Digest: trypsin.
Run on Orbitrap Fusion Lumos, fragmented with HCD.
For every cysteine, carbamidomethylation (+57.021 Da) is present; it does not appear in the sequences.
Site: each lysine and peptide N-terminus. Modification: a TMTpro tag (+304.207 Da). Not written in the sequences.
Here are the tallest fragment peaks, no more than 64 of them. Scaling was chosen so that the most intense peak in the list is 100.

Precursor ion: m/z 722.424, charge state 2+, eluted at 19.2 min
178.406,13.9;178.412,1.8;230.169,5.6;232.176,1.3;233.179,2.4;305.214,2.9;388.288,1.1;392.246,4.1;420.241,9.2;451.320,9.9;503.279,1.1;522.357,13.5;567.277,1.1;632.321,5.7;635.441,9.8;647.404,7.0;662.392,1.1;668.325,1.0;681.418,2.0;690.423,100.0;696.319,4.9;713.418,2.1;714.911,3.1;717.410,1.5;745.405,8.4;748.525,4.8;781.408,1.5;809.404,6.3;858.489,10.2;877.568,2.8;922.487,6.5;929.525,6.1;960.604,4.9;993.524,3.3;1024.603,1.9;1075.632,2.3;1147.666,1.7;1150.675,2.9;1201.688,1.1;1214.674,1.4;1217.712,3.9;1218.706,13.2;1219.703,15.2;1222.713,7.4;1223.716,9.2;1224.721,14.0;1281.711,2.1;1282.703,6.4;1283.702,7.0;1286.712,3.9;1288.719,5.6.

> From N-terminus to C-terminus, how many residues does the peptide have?
It contains 7 residues.

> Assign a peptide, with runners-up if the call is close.
DM[Oxidation]EIIAK (very high)

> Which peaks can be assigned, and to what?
[(690.42, "prec-CH4SO^2+"), (522.36, "y2"), (858.49, "b5-CH4SO"), (451.32, "y1"), (635.44, "y3"), (420.24, "b1"), (745.41, "b4-CH4SO"), (922.49, "b5"), (809.40, "b4"), (929.53, "b6-CH4SO"), (632.32, "b3-CH4SO"), (960.60, "y6-CH4SO"), (696.32, "b3"), (748.53, "y4"), (392.25, "a1"), (993.52, "b6"), (305.21, "tag ion"), (877.57, "y5"), (713.42, "prec-H2O^2+"), (1024.60, "y6"), (781.41, "a4"), (567.28, "b2"), (503.28, "b2-CH4SO"), (668.33, "a3")]

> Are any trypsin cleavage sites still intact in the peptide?
There are none.

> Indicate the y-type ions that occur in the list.
y1, y2, y3, y4, y5 and y6.

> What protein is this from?
Ubiquitin carboxyl-terminal hydrolase 22 (USP22, Q9UPT9), residues 123 to 129.

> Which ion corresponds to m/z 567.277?
It is b2 at m/z 567.277: the first 2 residues (DM), charge 1+.